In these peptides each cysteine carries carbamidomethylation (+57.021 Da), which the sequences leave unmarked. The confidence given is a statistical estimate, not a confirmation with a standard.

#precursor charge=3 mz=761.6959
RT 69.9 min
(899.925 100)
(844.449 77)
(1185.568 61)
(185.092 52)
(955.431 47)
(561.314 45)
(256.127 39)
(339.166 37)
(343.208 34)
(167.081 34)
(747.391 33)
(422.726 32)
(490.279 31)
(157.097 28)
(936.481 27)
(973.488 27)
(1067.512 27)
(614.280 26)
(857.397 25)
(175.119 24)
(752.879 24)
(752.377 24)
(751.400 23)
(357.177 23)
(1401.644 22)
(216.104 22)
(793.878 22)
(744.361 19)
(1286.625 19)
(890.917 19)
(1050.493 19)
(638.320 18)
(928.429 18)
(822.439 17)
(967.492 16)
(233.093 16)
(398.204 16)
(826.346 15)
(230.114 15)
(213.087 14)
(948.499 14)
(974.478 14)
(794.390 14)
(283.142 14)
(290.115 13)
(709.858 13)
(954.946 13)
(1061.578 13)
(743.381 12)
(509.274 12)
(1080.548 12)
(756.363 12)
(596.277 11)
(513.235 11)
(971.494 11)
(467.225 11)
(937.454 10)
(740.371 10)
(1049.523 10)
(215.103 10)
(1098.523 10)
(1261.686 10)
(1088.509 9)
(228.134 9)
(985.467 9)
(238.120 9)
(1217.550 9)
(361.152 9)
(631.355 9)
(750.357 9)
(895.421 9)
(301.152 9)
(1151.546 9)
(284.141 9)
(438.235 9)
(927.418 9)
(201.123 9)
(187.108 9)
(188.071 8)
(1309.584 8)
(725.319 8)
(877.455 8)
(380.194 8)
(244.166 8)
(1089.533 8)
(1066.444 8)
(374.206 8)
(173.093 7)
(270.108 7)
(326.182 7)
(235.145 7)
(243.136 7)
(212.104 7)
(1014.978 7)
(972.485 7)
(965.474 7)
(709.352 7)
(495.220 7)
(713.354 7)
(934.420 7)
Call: (+42.01)-AAATQPDGKDTPDEPWAFPAR 0.90
Mods: acetylation on the N-terminus
Calculated monoisotopic mass: 2282.0604 Da
Precursor mass error: +2.4 ppm
Matched intensity: 58%
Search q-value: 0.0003
Protein: Staphylococcal nuclease domain-containing protein 1 (Snd1, Q78PY7)
Species: Mus musculus
Neutral mass: 2282.066 Da
Order not shown by the fragments: A1-A2, P6-D7, G8-K9, P19-A20
Peak annotations: a2 157.097; b2-18 167.081; int. AT 173.093; y1 175.119; b2 185.092; int. TQ-18 212.104; int. PD 213.087; a3 228.134; int. TQ 230.114; b3-18 238.120; b3 256.127; int. PDG 270.108; int. ATQ-18 283.142; int. PW 284.141; int. ATQ 301.152; y3-17 326.182; b4-18 339.166; y3 343.208; b4 357.177; y6(2+) 374.206; int. ATQP 398.204; y7(2+) 422.726; b5-18 467.225; y4 490.279; y5 561.314; int. PDGKDT 614.280; y6 747.391; y13-18(2+) 756.363; y14(2+) 793.878; y7 844.449; y16-18(2+) 890.917; y16(2+) 899.925; y17-18(2+) 954.946; y17-17(2+) 955.431; y8 973.488; y9 1088.509; b11 1098.523; y10 1185.568; y11 1286.625; y12 1401.644

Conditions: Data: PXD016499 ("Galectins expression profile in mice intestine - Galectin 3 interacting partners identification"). The sample was sourced from Mus musculus. The study asks whether glycolipid- and galectin-driven (GL-Lect) endocytosis operates in mouse intestinal enterocytes. Galectins in jejunum enterocyte lysates were enriched with lactose beads and identified by MS. His-tagged galectin-3 bound to jejunum (versus PBS alone) was pulled down with Ni-NTA to identify its binding partners. Jejunum enterocyte lysates (Triton X-100/NP40); lactose-agarose pull-down with on-bead trypsin/LysC digestion, or Gal3-His Ni-NTA pull-down, SDS-PAGE band, in-gel digestion, StageTip desalting; nanoLC-MS/MS on Q Exactive HF-X or Orbitrap Fusion. Sample conditions: strain: C57BL/6; material: jejunum enterocytes. Cleaved with trypsin. Method used for fragmentation: HCD.